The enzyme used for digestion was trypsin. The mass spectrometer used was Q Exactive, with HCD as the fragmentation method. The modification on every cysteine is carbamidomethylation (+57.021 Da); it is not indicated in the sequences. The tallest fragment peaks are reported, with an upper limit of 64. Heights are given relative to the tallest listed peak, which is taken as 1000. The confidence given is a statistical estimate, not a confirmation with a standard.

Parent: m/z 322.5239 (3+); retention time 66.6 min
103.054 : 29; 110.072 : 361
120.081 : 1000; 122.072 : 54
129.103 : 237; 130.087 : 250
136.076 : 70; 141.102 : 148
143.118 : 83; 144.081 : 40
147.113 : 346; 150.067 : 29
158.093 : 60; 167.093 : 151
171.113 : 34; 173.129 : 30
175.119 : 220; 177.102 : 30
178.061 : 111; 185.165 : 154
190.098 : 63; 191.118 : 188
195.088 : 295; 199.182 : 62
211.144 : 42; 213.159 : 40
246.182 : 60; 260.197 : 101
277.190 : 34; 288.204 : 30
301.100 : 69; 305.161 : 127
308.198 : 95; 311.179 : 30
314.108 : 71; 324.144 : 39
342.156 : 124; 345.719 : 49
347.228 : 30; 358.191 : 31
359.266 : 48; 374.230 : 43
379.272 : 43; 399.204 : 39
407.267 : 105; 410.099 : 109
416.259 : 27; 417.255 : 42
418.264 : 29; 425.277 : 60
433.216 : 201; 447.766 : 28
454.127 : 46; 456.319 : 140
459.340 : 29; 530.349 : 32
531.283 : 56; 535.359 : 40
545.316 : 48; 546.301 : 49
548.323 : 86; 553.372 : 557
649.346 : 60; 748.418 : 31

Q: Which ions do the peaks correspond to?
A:
imm(H)	110.072
imm(F)	120.081
y1-H2O	129.103
y1-NH3	130.087
y1	147.113
int(GH-CO)	167.093
int(LV-CO)	185.165
a2	191.118
int(GH)	195.088
int(PL)	211.144
int(LV)	213.159
y2	246.182
y5^2	277.190
int(PPL)	308.198
int(FGH)	342.156
y6^2	345.719
y3	359.266
y7^2	374.230
int(PPLV)	407.267
y8^2	447.766
y4	456.319
y5	553.372

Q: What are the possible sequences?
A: AFGHPPLVK (high)

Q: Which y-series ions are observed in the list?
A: y1, y2, y3, y4, y5, y6, y7 and y8.